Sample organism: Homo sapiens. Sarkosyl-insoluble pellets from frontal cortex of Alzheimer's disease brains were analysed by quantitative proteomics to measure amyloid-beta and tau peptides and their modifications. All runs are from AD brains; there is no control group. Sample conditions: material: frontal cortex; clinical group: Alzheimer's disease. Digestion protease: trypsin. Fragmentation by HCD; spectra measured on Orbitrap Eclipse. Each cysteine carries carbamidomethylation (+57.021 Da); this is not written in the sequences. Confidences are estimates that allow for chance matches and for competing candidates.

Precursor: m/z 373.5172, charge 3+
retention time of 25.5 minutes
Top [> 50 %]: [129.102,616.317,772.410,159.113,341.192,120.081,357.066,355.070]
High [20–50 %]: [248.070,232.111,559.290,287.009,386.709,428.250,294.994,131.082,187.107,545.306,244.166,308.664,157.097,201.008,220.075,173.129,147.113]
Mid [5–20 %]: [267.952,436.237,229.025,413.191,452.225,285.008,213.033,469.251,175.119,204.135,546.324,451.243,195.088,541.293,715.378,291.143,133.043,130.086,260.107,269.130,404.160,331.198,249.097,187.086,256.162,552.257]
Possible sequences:
  SCVGVFQHGK - very high, 99%
Calculated mass: 1117.5339 Da | Matched intensity: 57% | Neutral mass: 1117.530 Da | Termini: one end was not made by the enzyme
Interpreted peaks: y1 +K = 147.11, y2 +G = 204.14, y3 +H = 341.19, y4 +Q = 469.25, y5 +F = 616.32, y5++ = 308.66, y6 +V = 715.38, y7 +G = 772.41, y7++ = 386.71, y8++ +V = 436.24, b2 +SC = 248.07, b4 +VG = 404.16, y1-H2O = 129.10, y1-NH3 = 130.09, y2-NH3 = 187.11, y4-H2O = 451.24, y4-NH3 = 452.23, a2 = 220.08, internal VG = 157.10, internal HG = 195.09, internal CV-CO = 232.11, internal CV = 260.11, internal FQH = 413.19, imm F = 120.08, imm C(cam) = 133.04